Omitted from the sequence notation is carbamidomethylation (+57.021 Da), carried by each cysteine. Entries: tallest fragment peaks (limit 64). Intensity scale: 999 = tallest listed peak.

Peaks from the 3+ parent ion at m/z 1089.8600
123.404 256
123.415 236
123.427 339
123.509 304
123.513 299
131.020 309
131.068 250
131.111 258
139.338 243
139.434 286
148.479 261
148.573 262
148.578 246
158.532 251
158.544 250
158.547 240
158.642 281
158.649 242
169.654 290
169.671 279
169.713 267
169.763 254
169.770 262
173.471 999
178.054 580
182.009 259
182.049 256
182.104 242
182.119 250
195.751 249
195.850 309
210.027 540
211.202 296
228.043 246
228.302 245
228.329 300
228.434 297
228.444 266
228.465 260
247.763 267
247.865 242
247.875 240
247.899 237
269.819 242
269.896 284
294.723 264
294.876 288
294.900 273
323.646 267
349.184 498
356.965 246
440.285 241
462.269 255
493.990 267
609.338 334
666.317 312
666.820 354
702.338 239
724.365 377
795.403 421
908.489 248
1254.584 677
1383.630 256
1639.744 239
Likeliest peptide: QAFSSPDTIGNNVAIIGGAAEGCELADFLSSR (0.90)
Modifications: only the fixed ones
Elemental formula: C139H219N39O50S
Theoretical neutral mass: 3266.5514 Da
Matched intensity: 17%
Cleavages seen: 9 of 31
Residues the ladder does not order: Q1-I16, G17-A20, G22-E24, S30-R32
Assigned peaks:
  349.184 y3 +SSR
  462.269 y4 +L
  609.338 y5 +F
  724.365 y6 +D
  795.403 y7 +A
  908.489 y8 +L
  1254.584 y11 +GCE
  1383.630 y12 +E
  1639.744 y16

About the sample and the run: Species of origin: Candidatus Kuenenia stuttgartensis. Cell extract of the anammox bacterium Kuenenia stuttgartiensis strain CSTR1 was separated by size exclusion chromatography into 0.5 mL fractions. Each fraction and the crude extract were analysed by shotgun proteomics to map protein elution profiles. Experimental condition: run type: fraction series; strain: CSTR1; material: cell extract; extract: size exclusion fraction F18 (0.5 mL); fraction: F18. The digest was prepared with trypsin. Instrument used: Orbitrap Fusion. Fragmentation used: HCD.